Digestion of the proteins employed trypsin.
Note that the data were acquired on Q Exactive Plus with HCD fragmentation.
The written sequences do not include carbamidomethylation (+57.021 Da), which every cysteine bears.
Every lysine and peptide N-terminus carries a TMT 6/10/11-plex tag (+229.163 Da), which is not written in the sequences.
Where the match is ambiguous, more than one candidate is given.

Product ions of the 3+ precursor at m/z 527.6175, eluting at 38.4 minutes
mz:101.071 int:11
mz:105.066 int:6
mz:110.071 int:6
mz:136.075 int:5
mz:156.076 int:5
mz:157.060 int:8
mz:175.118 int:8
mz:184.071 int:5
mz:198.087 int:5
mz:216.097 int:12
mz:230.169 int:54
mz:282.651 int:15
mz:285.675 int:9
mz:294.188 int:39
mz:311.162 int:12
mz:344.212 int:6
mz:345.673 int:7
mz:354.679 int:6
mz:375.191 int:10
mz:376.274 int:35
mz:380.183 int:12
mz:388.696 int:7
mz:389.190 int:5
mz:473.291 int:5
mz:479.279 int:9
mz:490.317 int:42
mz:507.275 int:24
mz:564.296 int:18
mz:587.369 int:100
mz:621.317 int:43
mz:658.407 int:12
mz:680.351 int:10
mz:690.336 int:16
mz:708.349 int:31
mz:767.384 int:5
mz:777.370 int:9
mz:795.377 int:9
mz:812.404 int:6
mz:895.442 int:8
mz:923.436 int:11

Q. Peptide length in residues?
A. The peptide has 12 residues.

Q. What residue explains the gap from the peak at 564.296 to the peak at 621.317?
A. It works out to 57.021, which fits glycine (G) (residue mass 57.021).

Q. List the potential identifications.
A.
1. GGYGGSSQAPNK (very strong, 99%)

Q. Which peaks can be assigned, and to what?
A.
101.07: Imm-Q
136.08: Imm-Y
198.09: int(SQ-H2O)
216.10: int(SQ)
230.17: tag ion
285.68: y3-NH3^2
294.19: y3^2
344.21: b2
376.27: y1
473.29: y2-NH3
479.28: a3
490.32: y2
507.28: b3
564.30: b4
587.37: y3
621.32: b5
658.41: y4
680.35: a6
690.34: b6-H2O
708.35: b6
767.38: a7
777.37: b7-H2O
795.38: b7
895.44: a8
923.44: b8

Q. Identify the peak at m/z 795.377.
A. The signal at m/z 795.377 corresponds to b7, namely the first 7 residues (GGYGGSS), charge 1+.

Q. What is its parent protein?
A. Ubiquitin-associated protein 2 (Ubap2, Q91VX2), residues 996 to 1007.

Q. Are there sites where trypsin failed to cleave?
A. It has none.

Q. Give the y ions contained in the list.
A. y1, y2, y3 and y4.